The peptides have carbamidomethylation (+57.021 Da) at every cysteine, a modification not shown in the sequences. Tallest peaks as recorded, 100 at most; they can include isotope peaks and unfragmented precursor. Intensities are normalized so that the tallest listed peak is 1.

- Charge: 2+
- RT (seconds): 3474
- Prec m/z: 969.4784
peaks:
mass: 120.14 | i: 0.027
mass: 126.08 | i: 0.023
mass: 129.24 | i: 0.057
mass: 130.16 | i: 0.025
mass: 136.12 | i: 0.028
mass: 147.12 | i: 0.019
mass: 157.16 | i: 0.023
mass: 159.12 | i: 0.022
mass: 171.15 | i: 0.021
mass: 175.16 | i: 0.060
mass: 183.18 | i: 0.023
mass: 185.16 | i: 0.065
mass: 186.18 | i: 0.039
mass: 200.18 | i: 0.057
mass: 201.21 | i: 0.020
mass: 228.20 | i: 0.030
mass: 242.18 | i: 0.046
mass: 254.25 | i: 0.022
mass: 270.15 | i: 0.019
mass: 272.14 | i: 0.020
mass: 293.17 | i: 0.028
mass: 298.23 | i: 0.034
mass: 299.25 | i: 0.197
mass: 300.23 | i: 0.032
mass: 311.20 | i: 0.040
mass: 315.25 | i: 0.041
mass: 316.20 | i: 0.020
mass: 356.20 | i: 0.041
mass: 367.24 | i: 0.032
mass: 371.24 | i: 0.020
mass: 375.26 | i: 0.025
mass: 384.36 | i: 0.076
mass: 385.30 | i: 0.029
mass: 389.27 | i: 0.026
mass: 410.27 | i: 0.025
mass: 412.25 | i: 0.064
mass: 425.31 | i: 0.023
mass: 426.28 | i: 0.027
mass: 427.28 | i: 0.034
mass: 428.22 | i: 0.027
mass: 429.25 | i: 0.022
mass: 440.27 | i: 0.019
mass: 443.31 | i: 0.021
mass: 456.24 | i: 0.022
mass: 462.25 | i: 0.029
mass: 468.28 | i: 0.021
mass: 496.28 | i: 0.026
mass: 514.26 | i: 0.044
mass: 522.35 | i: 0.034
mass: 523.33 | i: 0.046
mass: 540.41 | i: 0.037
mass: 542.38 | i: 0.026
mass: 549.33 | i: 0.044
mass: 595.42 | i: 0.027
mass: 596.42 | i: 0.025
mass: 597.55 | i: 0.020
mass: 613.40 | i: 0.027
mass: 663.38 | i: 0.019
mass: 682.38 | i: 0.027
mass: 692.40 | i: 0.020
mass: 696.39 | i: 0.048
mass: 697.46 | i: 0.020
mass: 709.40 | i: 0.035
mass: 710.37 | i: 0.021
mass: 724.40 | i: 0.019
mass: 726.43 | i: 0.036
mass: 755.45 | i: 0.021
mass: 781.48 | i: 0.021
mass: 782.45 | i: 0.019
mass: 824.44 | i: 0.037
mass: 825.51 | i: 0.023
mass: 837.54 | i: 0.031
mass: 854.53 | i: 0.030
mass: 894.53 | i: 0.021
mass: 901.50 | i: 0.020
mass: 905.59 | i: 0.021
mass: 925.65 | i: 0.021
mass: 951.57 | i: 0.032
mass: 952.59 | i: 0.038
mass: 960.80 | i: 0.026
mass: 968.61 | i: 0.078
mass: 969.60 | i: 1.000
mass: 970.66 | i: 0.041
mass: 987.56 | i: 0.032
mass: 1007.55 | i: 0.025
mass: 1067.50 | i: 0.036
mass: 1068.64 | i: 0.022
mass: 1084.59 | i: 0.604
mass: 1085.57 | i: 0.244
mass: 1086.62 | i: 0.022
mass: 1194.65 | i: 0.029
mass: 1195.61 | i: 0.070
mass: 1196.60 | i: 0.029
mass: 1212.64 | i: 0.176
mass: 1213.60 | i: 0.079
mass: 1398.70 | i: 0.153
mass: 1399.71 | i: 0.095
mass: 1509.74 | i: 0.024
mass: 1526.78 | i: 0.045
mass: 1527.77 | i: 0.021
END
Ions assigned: y1 +R = 175.16 | y3 +AE = 375.26 | y4 +S = 462.25 | y5 +S = 549.33 | y6 +F = 696.39 | y7 +Q = 824.44 | y8 +Y = 987.56 | y9 +P = 1084.59 | y10 +Q = 1212.64 | y11 +W = 1398.70 | y12 +Q = 1526.78 | b2 +LA = 185.16 | b3 +N = 299.25 | b4 +I = 412.25 | b5 +Q = 540.41 | b6 +W = 726.43 | b7 +Q = 854.53 | b8 +P = 951.57 | y9-NH3 = 1067.50 | y10-H2O = 1194.65 | y10-NH3 = 1195.61 | y12-NH3 = 1509.74 | b5-H2O = 522.35 | b5-NH3 = 523.33 | b6-NH3 = 709.40 | b7-NH3 = 837.54 | a4 = 384.36 | imm F = 120.14 | imm Y = 136.12 | imm W = 159.12 | y6+i = 697.46 | b6-NH3+i = 710.37 | y7+i = 825.51 | y9-NH3+i = 1068.64 | y9+i = 1085.57 | y10-NH3+i = 1196.60 | y10+i = 1213.60 | y11+i = 1399.71 | y12+i = 1527.77
Best match: LANIQWQPYQFSSAER
ID confidence: 99%
PTMs: none
Formula: C88H128N24O26
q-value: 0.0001
Order not shown by the fragments: L1-A2, A14-E15

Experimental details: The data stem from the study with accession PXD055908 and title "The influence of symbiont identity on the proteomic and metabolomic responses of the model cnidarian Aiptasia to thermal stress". Biological source: Exaiptasia diaphana. The peptides come from proteins digested with trypsin. Instrument = Orbitrap Fusion Lumos; fragmentation = HCD. Low-resolution MS/MS; allow 0.5 m/z on fragment masses.